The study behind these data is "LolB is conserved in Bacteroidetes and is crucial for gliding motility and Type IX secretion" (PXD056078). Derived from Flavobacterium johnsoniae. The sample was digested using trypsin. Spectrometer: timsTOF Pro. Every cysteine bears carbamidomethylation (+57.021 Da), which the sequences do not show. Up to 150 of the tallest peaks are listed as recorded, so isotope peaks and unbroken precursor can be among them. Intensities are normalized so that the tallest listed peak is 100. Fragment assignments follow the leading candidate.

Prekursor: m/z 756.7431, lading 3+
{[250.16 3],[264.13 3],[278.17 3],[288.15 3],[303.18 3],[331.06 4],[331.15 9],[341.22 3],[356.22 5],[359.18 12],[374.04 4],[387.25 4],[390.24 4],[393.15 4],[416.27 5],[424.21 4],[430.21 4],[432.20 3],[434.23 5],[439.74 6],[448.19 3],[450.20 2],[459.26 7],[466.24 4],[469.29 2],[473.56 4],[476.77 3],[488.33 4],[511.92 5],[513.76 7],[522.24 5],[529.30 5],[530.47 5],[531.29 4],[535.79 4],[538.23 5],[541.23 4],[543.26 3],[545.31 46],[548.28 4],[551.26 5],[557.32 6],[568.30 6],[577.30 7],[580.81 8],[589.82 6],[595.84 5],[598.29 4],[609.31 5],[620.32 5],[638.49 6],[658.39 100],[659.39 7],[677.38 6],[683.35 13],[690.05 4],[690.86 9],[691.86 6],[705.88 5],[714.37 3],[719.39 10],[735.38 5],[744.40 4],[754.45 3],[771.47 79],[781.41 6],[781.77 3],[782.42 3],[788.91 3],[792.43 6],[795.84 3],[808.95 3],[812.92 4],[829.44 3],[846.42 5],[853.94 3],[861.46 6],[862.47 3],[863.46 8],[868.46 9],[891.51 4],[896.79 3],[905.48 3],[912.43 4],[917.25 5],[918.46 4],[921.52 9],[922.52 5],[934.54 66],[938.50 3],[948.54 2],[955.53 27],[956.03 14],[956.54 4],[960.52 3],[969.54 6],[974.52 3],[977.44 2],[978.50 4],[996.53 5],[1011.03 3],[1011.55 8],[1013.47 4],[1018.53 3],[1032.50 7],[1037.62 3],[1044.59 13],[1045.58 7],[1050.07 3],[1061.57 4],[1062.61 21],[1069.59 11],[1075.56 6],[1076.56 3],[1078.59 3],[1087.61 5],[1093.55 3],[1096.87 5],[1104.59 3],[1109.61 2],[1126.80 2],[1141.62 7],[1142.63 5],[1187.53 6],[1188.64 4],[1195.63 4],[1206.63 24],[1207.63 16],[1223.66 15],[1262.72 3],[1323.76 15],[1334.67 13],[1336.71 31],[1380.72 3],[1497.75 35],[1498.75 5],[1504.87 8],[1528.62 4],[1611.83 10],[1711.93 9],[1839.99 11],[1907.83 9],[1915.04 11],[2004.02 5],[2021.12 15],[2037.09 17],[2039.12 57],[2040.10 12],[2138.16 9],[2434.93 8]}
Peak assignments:
  303.18 y2 +QR
  416.27 y3 +L
  545.31 y4 +E
  658.39 y5 +L
  771.47 y6 +L
  934.54 y7 +Y
  1062.61 y8 +Q
  1262.72 y10 +SL
  891.51 y15 2+
  955.53 y17 2+ +AG
  359.18 b3 +MVQ
  430.21 b4 +A
  1093.55 b11
  1206.63 b12 +L
  1334.67 b13 +Q
  1497.75 b14 +Y
  754.45 y6-NH3
  459.26 y7-NH3 2+
  1044.59 y8-H2O
  1045.58 y8-NH3
  1011.03 y18-NH3 2+
  541.23 b6-NH3
  1188.64 b12-H2O
  853.94 b16-NH3 2+
  918.46 b17-NH3 2+
  974.52 b18-H2O 2+
  356.22 LLE internal
  390.24 YLL internal
  659.39 y5 isotope
  956.03 y17 2+ isotope
  956.54 y17 2+ 2nd isotope
  1207.63 b12 isotope
  1498.75 b14 isotope
Peptide call: MVQAGAHPITSLQYLLELQR - 0.90
Theoretical neutral mass: 2267.2096 Da | Cleavages seen: 12 of 19 | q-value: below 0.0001 | From protein: Nicotinamidase-related amidase (SAMN05444388_10728, A0A1M5QGX3) | Location: 175-194 | Organism: Flavobacterium johnsoniae | Neutral mass: 2267.207 Da